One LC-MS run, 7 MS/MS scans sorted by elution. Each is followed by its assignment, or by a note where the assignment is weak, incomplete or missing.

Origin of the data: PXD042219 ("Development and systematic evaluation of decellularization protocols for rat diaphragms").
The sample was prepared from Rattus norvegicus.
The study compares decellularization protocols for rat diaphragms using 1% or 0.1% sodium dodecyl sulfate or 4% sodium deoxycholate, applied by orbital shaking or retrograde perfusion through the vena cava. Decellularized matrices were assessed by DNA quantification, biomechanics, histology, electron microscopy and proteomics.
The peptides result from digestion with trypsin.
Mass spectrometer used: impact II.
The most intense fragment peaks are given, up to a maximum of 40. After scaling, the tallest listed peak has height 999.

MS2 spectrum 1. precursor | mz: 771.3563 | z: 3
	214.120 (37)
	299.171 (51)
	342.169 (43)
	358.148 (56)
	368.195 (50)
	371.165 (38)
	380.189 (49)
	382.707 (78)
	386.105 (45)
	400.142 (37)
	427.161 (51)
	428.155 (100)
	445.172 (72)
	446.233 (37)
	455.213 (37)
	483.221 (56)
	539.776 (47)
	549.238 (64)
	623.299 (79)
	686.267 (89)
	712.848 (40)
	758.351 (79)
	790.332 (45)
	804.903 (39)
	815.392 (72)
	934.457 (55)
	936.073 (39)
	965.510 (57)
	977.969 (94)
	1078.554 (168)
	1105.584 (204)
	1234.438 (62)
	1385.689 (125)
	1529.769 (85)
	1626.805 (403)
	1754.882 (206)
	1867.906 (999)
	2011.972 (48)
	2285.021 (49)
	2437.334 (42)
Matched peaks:
* 1867.91 = y21
* 1626.81 = y18
* 1754.88 = y20
* 1078.55 = y12
* 1385.69 = y15
* 977.97 = y22++
* 686.27 = b8
* 445.17 = b5
* 965.51 = y11
* 483.22 = int. P[Oxidation]GAP[Oxidation]GA
* 934.46 = y21++
* 427.16 = b5-H2O
* 2011.97 = y23
* 539.78 = y12++
* 804.90 = y18-H2O++
* 446.23 = y10-NH3++
* 214.12 = y5-H2O++
Proposed sequence: GENGSP[Oxidation]GAP[Oxidation]GAP[Oxidation]GHP[Oxidation]GPP[Oxidation]GPVGPSGK, 0.35

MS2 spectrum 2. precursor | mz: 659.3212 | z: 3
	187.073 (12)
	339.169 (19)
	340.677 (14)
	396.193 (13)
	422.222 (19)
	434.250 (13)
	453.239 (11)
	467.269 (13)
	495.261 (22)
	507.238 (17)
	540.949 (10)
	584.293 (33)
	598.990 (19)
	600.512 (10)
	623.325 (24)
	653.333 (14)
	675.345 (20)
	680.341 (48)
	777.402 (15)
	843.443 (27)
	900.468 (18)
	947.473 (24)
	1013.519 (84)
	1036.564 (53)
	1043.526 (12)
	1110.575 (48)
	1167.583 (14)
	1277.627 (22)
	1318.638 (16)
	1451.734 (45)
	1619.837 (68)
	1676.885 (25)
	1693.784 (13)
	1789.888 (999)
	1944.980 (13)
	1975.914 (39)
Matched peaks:
* 1789.89 = y19
* 1013.52 = y10
* 1619.84 = y17
* 1110.58 = y11
* 1451.73 = y15
* 584.29 = y12++
* 843.44 = y8
* 495.26 = int. P[Oxidation]GPAGV
* 1277.63 = y13-H2O
* 675.35 = y6
* 422.22 = y8++
* 339.17 = int. P[Oxidation]GPA
* 900.47 = y9
* 1167.58 = y12
* 653.33 = prec-H2O+++
* 396.19 = int. QGPP[Oxidation]
* 187.07 = b2
Proposed sequence: GEP[Oxidation]GPAGVQGPP[Oxidation]GPAGEEGKR, 0.35

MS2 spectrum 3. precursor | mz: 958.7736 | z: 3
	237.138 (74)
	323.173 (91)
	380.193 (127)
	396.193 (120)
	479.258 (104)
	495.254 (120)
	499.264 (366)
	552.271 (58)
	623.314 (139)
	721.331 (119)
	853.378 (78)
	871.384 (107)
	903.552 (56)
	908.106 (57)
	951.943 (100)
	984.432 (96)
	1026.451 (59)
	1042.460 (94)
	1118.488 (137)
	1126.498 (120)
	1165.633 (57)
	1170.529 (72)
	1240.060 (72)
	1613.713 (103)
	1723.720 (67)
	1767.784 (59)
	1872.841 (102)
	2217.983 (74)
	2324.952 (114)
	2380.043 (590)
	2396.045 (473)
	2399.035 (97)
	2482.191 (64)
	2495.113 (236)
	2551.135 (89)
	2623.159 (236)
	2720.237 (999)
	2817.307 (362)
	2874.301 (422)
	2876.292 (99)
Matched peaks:
* 2720.24 = y30
* 2396.05 = y26
* 2874.30 = prec
* 499.26 = y5
* 2817.31 = y31
* 2495.11 = y27
* 2623.16 = y29
* 623.31 = b8
* 380.19 = b5
* 1126.50 = y24++
* 721.33 = y15++
* 871.38 = y9
* 479.26 = b6
* 1872.84 = b22-NH3
* 1042.46 = y11
* 323.17 = int. PPGA
* 853.38 = y9-H2O
* 1723.72 = y18-NH3
Proposed sequence: GPPGAVGSP[Oxidation]GVNGAP[Oxidation]GEAGRDGNP[Oxidation]GSDGPP[Oxidation]GR, 0.30

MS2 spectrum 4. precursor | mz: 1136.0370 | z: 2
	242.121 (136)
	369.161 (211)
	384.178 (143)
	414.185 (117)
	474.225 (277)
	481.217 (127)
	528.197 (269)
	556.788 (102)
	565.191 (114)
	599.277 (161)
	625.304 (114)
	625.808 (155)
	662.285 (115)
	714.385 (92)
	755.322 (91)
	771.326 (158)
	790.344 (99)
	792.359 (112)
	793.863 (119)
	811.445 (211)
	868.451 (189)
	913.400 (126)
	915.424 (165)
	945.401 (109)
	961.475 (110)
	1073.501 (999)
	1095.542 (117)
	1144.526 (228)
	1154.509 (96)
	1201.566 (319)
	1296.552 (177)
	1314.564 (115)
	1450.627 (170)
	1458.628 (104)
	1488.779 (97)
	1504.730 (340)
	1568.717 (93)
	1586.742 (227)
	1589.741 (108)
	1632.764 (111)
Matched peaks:
* 1504.73 = y17
* 811.45 = y8
* 868.45 = y9
* 1314.56 = b17-H2O
* 714.39 = y7
Proposed sequence: GEGGPP[Oxidation]GAAGPP[Oxidation]GGSGPAGPP[Oxidation]GP[Oxidation]QGVK, 0.30

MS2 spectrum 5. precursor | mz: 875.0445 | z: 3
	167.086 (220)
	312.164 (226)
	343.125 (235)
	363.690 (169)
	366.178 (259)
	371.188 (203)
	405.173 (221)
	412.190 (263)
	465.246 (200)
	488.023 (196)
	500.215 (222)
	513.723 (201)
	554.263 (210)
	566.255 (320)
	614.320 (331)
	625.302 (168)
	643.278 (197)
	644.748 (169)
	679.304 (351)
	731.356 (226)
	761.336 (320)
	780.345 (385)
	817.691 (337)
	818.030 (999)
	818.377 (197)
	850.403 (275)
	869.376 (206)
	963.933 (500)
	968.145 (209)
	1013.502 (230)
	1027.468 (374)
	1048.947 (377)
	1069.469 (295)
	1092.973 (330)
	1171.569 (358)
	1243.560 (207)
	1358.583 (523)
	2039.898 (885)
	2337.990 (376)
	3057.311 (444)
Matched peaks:
* 2039.90 = y20
* 1358.58 = y13
* 963.93 = y19++
* 1048.95 = y21++
* 2337.99 = y24
* 817.69 = y25+++
* 614.32 = y6
* 343.13 = b4
* 312.16 = y3-NH3
* 1243.56 = y12
* 869.38 = prec-NH3+++
Proposed sequence: GDP[Oxidation]GPSGP[Oxidation]P[Oxidation]GLP[Oxidation]GDDGERGDDGEVGPR, 0.35

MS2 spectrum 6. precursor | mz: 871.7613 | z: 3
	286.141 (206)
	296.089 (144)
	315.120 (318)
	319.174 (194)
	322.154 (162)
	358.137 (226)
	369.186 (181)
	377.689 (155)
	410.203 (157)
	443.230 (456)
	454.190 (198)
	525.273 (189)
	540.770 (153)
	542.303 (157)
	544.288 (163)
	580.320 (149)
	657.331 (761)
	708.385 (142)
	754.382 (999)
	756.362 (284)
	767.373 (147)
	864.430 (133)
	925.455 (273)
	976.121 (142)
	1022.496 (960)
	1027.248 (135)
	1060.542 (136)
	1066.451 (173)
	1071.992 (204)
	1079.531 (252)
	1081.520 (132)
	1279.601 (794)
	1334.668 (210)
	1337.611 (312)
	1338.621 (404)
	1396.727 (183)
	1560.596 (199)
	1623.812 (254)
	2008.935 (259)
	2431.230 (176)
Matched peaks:
* 754.38 = y8
* 1022.50 = y11
* 1279.60 = y14
* 657.33 = y7
* 925.46 = y10
* 1079.53 = y12
* 358.14 = b4
* 1334.67 = b16
* 454.19 = b5-NH3
* 319.17 = y3
* 369.19 = y8-NH3++
* 544.29 = y6
* 377.69 = y8++
* 1060.54 = b12-H2O
* 864.43 = b10-H2O
Proposed sequence: GENGIVGPTGPVGAAGP[Oxidation]SGPNGPP[Oxidation]GPAGSR, 0.35

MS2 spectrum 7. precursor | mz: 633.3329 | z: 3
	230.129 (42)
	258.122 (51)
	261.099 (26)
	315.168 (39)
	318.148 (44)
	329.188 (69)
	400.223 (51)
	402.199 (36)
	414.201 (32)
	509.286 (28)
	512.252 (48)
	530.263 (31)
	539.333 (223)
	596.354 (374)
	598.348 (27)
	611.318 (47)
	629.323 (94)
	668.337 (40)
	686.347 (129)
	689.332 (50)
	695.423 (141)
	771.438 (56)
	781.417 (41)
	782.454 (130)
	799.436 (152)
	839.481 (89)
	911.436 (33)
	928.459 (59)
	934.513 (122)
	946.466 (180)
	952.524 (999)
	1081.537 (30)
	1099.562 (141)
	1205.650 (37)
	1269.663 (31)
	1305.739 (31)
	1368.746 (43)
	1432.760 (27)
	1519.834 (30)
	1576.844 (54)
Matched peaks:
* 952.52 = y10
* 596.35 = y6
* 539.33 = y5
* 946.47 = b10
* 799.44 = b9
* 695.42 = y7
* 1099.56 = y11
* 782.45 = y8
* 686.35 = b8
* 934.51 = y10-H2O
* 629.32 = b7
* 839.48 = y9
* 928.46 = b10-H2O
* 771.44 = a9
* 1576.84 = y17-CH4SO
* 512.25 = b6-H2O
* 611.32 = b7-H2O
* 318.15 = int. GLM[Oxidation]
* 1368.75 = y14
* 781.42 = b9-H2O
* 668.34 = b8-H2O
* 315.17 = b4
* 402.20 = b5
* 414.20 = int. P[Oxidation]GSVG
* 530.26 = b6
* 1269.66 = y13
* 1519.83 = y16-CH4SO
* 1081.54 = y11-H2O
Proposed sequence: SGLGSQVGLM[Oxidation]P[Oxidation]GSVGPIGPR, 0.90
Precursor mass error: +2.2 ppm; Intensity explained: 88%; Organism: Rattus norvegicus; Order taken from the database: S1-G4, P16-R20